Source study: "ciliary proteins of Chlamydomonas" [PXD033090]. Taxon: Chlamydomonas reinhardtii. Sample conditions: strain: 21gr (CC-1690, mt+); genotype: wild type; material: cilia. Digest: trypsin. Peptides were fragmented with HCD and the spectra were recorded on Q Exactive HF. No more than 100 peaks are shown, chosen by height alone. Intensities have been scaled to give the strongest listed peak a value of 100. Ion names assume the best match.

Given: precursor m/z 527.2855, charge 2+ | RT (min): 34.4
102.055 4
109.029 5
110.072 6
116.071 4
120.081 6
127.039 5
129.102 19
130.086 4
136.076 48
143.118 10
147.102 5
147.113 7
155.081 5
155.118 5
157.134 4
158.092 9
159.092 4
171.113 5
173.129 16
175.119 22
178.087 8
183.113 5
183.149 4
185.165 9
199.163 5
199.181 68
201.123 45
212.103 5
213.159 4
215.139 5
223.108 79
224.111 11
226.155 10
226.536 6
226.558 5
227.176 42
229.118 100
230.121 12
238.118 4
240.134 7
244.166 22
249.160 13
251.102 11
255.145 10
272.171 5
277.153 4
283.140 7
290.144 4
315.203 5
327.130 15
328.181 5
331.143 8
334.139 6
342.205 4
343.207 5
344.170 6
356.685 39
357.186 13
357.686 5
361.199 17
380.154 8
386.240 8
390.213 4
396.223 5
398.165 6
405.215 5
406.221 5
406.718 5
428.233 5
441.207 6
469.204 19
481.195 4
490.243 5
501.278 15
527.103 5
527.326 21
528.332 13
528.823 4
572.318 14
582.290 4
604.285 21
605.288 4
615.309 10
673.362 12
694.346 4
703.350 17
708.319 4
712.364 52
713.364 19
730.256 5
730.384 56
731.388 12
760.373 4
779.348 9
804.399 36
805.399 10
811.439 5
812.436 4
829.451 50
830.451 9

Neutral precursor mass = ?
1052.556 Da. Working: subtract the proton mass 1.00728 from the m/z, then multiply by 2.

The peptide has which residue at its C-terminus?
The residue is lysine (K).

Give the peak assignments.
147.113  y1
244.166  y2
315.203  y3
386.240  y4
615.309  y7
712.364  y8
356.685  y8++
229.118  b2
342.205  b3
129.102  y1-H2O
130.086  y1-NH3
226.155  y2-H2O
694.346  y8-H2O
201.123  a2
212.103  int(PGG)
240.134  int(AAP)
327.130  int(PGGD)
398.165  int(PGGDA)
469.204  int(PGGDAA)
102.055  imm(E)
230.121  b2 iso1
357.186  y8++ iso1
357.686  y8++ iso2
713.364  y8 iso1

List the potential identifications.
VELPGGDAAPK [0.99]

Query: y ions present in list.
y1, y2, y3, y4, y7 and y8.

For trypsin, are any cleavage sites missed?
No missed sites.

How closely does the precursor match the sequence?
The calculated m/z comes out at 527.2824, for an error of +5.9 ppm.

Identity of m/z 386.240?
m/z 386.240 = y4; the last 4 residues (AAPK), charge 1+.